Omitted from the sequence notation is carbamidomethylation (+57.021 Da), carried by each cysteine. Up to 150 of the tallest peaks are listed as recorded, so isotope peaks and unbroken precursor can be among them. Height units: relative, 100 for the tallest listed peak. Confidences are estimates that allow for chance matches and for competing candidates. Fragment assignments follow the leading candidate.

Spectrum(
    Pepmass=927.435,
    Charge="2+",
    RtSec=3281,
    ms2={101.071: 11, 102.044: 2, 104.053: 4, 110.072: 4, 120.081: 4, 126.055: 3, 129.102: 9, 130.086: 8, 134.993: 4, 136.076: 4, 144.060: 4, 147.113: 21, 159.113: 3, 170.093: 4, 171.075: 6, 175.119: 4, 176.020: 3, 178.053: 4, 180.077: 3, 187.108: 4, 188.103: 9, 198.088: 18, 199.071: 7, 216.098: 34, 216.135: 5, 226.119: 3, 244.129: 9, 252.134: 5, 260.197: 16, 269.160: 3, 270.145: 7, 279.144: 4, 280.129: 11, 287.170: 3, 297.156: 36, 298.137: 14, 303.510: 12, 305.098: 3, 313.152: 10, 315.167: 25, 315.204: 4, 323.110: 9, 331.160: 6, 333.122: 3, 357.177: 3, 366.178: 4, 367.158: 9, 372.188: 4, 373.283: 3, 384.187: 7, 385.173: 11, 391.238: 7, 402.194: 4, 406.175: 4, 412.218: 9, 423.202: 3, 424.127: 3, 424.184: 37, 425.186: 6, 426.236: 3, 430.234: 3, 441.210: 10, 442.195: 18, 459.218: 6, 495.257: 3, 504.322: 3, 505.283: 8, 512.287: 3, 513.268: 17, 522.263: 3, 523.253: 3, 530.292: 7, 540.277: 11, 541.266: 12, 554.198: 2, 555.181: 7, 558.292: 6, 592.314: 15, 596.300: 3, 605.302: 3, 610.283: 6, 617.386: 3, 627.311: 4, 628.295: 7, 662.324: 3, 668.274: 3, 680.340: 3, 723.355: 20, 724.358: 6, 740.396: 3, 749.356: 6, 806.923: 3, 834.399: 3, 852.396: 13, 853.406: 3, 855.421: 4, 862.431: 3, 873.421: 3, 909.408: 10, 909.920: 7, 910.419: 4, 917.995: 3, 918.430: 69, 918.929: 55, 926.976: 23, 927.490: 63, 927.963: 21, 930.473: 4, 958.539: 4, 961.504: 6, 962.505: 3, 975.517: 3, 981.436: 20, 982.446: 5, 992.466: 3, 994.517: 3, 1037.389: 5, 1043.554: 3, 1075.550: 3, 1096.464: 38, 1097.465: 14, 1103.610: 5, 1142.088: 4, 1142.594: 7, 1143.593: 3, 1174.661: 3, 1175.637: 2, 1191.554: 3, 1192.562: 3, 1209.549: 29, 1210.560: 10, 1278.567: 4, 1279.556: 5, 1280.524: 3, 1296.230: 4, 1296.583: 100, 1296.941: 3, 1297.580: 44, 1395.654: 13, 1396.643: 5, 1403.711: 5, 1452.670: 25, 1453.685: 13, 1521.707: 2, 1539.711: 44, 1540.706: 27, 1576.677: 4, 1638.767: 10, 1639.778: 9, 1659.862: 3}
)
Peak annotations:
- a1, 101.07
- Imm-M, 104.05
- y1-H2O, 129.10
- y1-NH3, 130.09
- y1, 147.11
- internal-SV-CO, 159.11
- internal-SV, 187.11
- a2, 188.10
- b2-H2O, 198.09
- b2-NH3, 199.07
- b2, 216.10
- internal-VSG-H2O, 226.12
- internal-VSG, 244.13
- y2, 260.20
- a3, 287.17
- b3-H2O, 297.16
- b3-NH3, 298.14
- b3, 315.17
- internal-SVSG, 331.16
- internal-MSN, 333.12
- b4-H2O, 384.19
- b4-NH3, 385.17
- y3, 391.24
- b4, 402.19
- b5-H2O, 441.21
- b5-NH3, 442.20
- b5, 459.22
- y4, 505.28
- a6, 530.29
- b6-H2O, 540.28
- b6-NH3, 541.27
- b6, 558.29
- y5, 592.31
- b7-H2O, 627.31
- b7-NH3, 628.30
- y6, 723.36
- y6 13C, 724.36
- b8-H2O, 740.40
- y7, 852.40
- y7 13C, 853.41
- b9-H2O, 855.42
- precursor-H2O 2+, 918.43
- precursor-H2O 2+ 13C, 918.93
- y8, 981.44
- y8 13C, 982.45
- y9, 1096.46
- y9 13C, 1097.47
- y10, 1209.55
- y10 13C, 1210.56
- y11-H2O, 1278.57
- y11-NH3, 1279.56
- y11, 1296.58
- y11 13C, 1297.58
- y12, 1395.65
- y13, 1452.67
- y13 13C, 1453.69
- y14-H2O, 1521.71
- y14, 1539.71
- y14 13C, 1540.71
- b15-H2O, 1576.68
- y15, 1638.77
- y15 13C, 1639.78
Hits: {"QSVSGVSLDEEMSNMIK": "99%"}
Monoisotopic mass: 1852.8547 Da
Explained intensity: 65%
Cleavages seen: 15 of 16
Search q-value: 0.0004
Protein: Flagellar hook-associated protein 1 (flgK, A0ABT6TVU5)
Residues whose order the peaks leave open: Q1-S2

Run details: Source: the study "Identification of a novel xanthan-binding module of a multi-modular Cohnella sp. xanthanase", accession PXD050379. The sample analysed here came from Cohnella sp. Experimental condition: strain: 56 VKM B-36720; genome: JAZDQE000000000; material: culture supernatant (secretome); extract: in-gel tryptic digest. The protease here was trypsin. The instrument in this experiment was Q Exactive HF; ions were fragmented by HCD.